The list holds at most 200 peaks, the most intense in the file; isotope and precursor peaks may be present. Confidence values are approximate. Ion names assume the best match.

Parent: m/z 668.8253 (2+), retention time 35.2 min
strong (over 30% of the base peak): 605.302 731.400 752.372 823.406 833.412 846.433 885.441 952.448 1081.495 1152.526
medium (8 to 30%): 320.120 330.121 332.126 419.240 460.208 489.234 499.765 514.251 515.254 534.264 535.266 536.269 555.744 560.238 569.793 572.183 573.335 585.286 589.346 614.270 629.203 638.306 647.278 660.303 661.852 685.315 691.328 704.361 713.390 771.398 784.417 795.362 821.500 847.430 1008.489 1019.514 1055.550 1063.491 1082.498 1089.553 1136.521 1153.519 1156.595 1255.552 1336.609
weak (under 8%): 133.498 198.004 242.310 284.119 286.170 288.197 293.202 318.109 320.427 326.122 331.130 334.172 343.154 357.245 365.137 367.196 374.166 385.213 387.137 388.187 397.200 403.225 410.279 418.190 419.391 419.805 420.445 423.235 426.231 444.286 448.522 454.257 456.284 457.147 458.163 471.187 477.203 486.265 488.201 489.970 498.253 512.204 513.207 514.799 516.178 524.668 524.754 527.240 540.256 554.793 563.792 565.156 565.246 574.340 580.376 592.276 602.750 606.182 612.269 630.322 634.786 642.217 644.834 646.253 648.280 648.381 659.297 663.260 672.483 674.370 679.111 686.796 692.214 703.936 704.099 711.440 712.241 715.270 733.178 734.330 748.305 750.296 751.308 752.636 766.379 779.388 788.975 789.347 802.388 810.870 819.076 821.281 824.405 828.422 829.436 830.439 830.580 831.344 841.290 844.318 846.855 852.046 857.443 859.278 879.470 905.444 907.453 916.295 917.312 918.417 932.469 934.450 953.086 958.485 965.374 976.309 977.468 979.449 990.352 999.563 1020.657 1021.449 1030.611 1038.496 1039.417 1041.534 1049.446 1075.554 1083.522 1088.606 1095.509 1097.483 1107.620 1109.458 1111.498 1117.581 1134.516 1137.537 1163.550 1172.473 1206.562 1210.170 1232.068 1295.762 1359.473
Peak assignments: y2 288.197, y3 419.240, y4 534.264, y5 605.302, y6 752.372, y7 823.406, y8 952.448, y9 1081.495, y10 1152.526, b5 514.251, b6 585.286, b9 918.417, b10 1049.446, y8-H2O 934.450, y9-H2O 1063.491, y10-H2O 1134.516, b4-H2O 367.196, prec-NH3(2+) 660.303, int(ADM) 318.109, b5+i 515.254, y7+i 824.405, y9+i 1082.498
Hits:
- AIAEEAFADMLR [99%]
Matched intensity: 34%
Backbone bonds with an ion: 9 of 11
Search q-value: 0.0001
Species: Periconia digitata
Neutral mass: 1335.636 Da
Stretches of unproven order: A1-I2, L11-R12

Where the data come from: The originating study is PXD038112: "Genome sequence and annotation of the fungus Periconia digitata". Organism of origin: Periconia digitata. The sample: strain: Y3 (CNCM I-4278); material: mycelium. For digestion, trypsin was used. MS/MS acquired on timsTOF Pro.